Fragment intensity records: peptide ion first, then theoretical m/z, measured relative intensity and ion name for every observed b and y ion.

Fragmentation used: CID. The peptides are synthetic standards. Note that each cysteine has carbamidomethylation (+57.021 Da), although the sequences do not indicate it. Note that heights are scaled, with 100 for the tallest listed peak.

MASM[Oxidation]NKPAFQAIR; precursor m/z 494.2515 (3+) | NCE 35
"175.119","5" [y1]
"203.085","5" [b2]
"288.203","2" [y2]
"317.687","2" [y5 2+]
"359.240","6" [y3]
"401.732","10" [y7 2+]
"424.194","2" [b8 2+]
"465.780","5" [y8 2+]
"487.299","8" [y4]
"522.801","10" [y9 2+]
"561.757","2" [b10 2+]
"596.319","9" [y10 2+]
"597.276","2" [b11 2+]
"634.367","5" [y5]
"639.835","100" [y11 2+]
"675.353","52" [y12 2+]
"679.290","2" [b6]
"705.404","2" [y6]
"802.457","7" [y7]

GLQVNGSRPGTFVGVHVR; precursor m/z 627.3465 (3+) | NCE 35
"299.171","11" [b3]
"333.706","1" [y6 2+]
"398.240","7" [b4]
"407.240","2" [y7 2+]
"411.246","2" [y3]
"510.315","2" [y4]
"512.283","3" [b5]
"534.801","11" [y10 2+]
"567.336","12" [y5]
"607.817","5" [b12 2+]
"612.852","4" [y11 2+]
"656.336","8" [b7]
"657.352","7" [b13 2+]
"666.405","4" [y6]
"684.878","25" [y13 2+]
"685.862","18" [b14 2+]
"735.397","1" [b15 2+]
"741.900","100" [y14 2+]
"791.434","88" [y15 2+]
"803.926","1" [b16 2+]
"812.437","5" [b8]
"813.473","3" [y7]
"853.460","2" [b17 2+]
"855.463","12" [y16 2+]
"1068.595","6" [y10]

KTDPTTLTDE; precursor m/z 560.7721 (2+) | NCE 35
"230.150","1" [b2]
"263.087","33" [y2]
"345.177","25" [b3]
"364.135","60" [y3]
"429.732","6" [b8 2+]
"442.230","1" [b4]
"477.219","45" [y4]
"487.245","19" [b9 2+]
"543.277","100" [b5]
"578.267","29" [y5]
"644.325","43" [b6]
"679.314","1" [y6]
"757.409","89" [b7]
"776.367","33" [y7]
"858.457","72" [b8]
"891.394","10" [y8]
"973.484","42" [b9]

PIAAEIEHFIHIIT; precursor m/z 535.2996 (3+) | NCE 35
"211.144","5" [b2]
"233.150","6" [y2]
"431.227","5" [b8 2+]
"440.756","3" [y7 2+]
"482.261","3" [b5]
"483.293","3" [y4]
"505.277","4" [y8 2+]
"561.819","3" [y9 2+]
"596.377","1" [y5]
"626.340","1" [y10 2+]
"629.833","83" [b11 2+]
"661.859","5" [y11 2+]
"686.375","100" [b12 2+]
"697.377","60" [y12 2+]
"724.388","1" [b7]
"743.445","13" [y6]
"753.919","9" [y13 2+]
"1121.599","4" [b10]
"1122.631","3" [y9]

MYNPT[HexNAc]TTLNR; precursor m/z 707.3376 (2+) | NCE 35
"289.162","4" [y2]
"295.111","35" [b2]
"402.246","6" [y3]
"409.154","60" [b3]
"503.294","15" [y4]
"506.207","2" [b4]
"560.286","33" [y8 2+]
"604.341","7" [y5]
"641.817","5" [y9 2+]
"810.334","3" [b5]
"908.468","2" [y6]
"1005.521","100" [y7]
"1119.564","40" [y8]

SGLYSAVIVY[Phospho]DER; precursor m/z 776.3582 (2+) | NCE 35
"258.145","5" [b3]
"304.162","8" [y2]
"419.188","12" [y3]
"421.208","5" [b4]
"437.689","1" [y6 2+]
"487.223","6" [y7 2+]
"508.240","4" [b5]
"522.742","8" [y8 2+]
"566.258","5" [y9 2+]
"579.277","15" [b6]
"647.789","14" [y10 2+]
"662.218","74" [y4]
"678.346","65" [b7]
"704.331","14" [y11 2+]
"761.287","94" [y5]
"791.430","25" [b8]
"874.371","100" [y6]
"890.498","39" [b9]
"973.439","41" [y7]
"1044.476","22" [y8]
"1131.508","32" [y9]
"1133.528","11" [b10]
"1248.555","10" [b11]
"1294.572","7" [y10]
"1377.597","8" [b12]